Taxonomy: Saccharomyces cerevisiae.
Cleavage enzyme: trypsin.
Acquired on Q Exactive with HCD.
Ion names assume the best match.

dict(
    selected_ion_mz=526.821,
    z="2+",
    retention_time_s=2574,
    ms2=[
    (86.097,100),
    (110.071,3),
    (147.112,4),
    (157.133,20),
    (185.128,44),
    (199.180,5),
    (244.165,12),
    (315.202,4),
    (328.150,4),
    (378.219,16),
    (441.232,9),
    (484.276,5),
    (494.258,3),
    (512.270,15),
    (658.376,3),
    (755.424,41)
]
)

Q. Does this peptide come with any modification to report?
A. No modifications to list.

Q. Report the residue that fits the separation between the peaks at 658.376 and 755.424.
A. The residue matching the gap of 97.048 is proline (P), residue mass 97.053.

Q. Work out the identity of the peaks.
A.
y1 +K: 147.112
y2 +P: 244.165
y3 +A: 315.202
y6 +TEL: 658.376
y7 +P: 755.424
y7^2: 378.219
b2 +IA: 185.128
a2: 157.133
PTE internal: 328.150
IPTE internal: 441.232
PTELA internal: 512.270
immonium L/I: 86.097

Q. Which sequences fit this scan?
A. IAIPTELAPK
Estimated probability: 0.99

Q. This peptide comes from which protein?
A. Protein SSD1 (SSD1, P24276), residues 594 to 603.